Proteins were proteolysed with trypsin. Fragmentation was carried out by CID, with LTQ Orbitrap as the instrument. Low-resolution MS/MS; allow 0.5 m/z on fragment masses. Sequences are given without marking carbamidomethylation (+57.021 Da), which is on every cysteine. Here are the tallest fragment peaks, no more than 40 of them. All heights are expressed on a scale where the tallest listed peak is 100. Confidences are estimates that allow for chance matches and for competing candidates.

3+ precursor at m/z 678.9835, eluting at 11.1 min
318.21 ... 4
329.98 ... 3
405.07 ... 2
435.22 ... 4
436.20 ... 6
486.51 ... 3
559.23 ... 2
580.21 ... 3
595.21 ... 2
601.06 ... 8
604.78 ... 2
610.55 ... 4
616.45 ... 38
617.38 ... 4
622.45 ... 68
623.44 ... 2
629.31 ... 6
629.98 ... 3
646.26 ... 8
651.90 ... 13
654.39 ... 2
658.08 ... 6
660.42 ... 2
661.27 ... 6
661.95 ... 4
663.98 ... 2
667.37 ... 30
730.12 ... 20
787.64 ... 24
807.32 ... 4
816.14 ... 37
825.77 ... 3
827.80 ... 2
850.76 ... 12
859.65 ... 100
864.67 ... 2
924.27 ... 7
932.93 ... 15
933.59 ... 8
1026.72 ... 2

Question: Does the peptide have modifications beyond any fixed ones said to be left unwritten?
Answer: Yes, the peptide bears oxidation on M3 and oxidation on M11.

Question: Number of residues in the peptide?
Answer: It contains 19 residues.

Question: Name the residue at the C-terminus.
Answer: Arginine, symbol R.

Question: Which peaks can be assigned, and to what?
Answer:
601.06 y10++
629.31 y11++
730.12 y13++
787.64 y14++
816.14 y15++
859.65 y16++
932.93 y17++
622.45 y17+++
318.21 b3
616.45 y17-H2O+++
559.23 b6-H2O
646.26 b7-H2O
850.76 y16-H2O++ or y16-NH3++

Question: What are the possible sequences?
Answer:
1. GLM[Oxidation]SGDSNGNM[Oxidation]NPNKPITR (confidence 99%)

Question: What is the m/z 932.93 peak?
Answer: The peak at m/z 932.93 is assigned to y17++, which represents the last 17 residues (MSGDSNGNMNPNKPITR), charge 2+.